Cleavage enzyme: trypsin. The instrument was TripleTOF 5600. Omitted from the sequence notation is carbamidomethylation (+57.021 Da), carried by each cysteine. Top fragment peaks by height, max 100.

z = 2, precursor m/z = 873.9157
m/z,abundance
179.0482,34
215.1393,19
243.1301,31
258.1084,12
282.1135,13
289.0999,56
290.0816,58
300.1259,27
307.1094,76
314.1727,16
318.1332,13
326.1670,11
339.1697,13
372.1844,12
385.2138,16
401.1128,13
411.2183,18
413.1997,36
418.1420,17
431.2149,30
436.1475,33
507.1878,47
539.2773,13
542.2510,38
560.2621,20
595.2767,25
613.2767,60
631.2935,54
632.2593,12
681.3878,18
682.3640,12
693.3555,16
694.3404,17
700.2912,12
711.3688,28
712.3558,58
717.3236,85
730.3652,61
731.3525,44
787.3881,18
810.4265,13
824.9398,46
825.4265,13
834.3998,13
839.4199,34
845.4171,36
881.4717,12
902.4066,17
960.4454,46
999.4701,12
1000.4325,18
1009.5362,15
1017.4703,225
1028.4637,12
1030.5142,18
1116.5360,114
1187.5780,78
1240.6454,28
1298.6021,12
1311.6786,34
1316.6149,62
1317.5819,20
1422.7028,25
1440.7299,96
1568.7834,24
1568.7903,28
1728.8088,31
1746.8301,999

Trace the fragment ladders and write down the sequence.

Precursor m/z 873.9157 at 2+ works out to 1745.817 Da neutral mass.

y ladder (C-terminus first), start = water + proton (19.018):
y1 179.0482: +160.0304 = C(+57.02)
y2 307.1094: +128.0612 = Q
y3 436.1475: +129.0381 = E
y4 507.1878: +71.0403 = A
y6 717.3236: +210.1358 = a mass that would fit L/I + P
y7 845.4171: +128.0935 = K
y8 960.4454: +115.0283 = D
y9 1017.4703: +57.0249 = G
y10 1116.5360: +99.0657 = V
y11 1187.5780: +71.0420 = A
y12 1316.6149: +129.0369 = E
The gap from the last y ion to the whole peptide (MH+) is 430.21, which corresponds to unidentified residues

The b series is read from the N-terminus and starts from a proton (1.007):
b? 318.1332: +317.1259 = a mass that would fit M + W
b? 431.2149: +113.0817 = L/I
b? 560.2621: +129.0472 = E
b? 631.2935: +71.0314 = A
b? 730.3652: +99.0717 = V
b? 787.3881: +57.0229 = G
b? 902.4066: +115.0185 = D
b? 1030.5142: +128.1076 = K
b? 1240.6454: +210.1312 = a mass that would fit L/I + P
b? 1311.6786: +71.0332 = A
b? 1440.7299: +129.0513 = E
b? 1568.7834: +128.0535 = Q
Last b ion to MH+ minus water: 160.03 = C(+57.02)

Together the steps give <gap 317.1259>LEAVGDK<gap 210.1312>AEQC, with each open stretch written as its mass. I and L are not distinguished.

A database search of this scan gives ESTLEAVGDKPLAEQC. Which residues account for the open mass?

317.1259: EST, 317.122 by calculation
210.1312: PL, 210.137 by calculation
The whole peptide comes to 1745.814 Da, against 1745.817 measured.

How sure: firm, 99%
Labelled peaks: y1 (179.0482) | internal TL (215.1393) | internal EQ (258.1084) | y2-NH3 (290.0816) | y2 (307.1094) | internal LEA (314.1727) | b3 (318.1332) | b4-H2O (413.1997) | y3-H2O (418.1420) | b4 (431.2149) | y3 (436.1475) | y4 (507.1878) | b5-H2O (542.2510) | b5 (560.2621) | b6-H2O (613.2767) | b6 (631.2935) | y6-NH3 (700.2912) | b7-H2O (712.3558) | y6 (717.3236) | b7 (730.3652) | b8 (787.3881) | y7 (845.4171) | b9 (902.4066) | y8 (960.4454) | y9-H2O (999.4701) | y9-NH3 (1000.4325) | y9 (1017.4703) | b10 (1030.5142) | y10 (1116.5360) | y11 (1187.5780) | b12 (1240.6454) | y12-H2O (1298.6021) | b13 (1311.6786) | y12 (1316.6149) | b14-H2O (1422.7028) | b14 (1440.7299) | b15 (1568.7834) | p (1746.8301)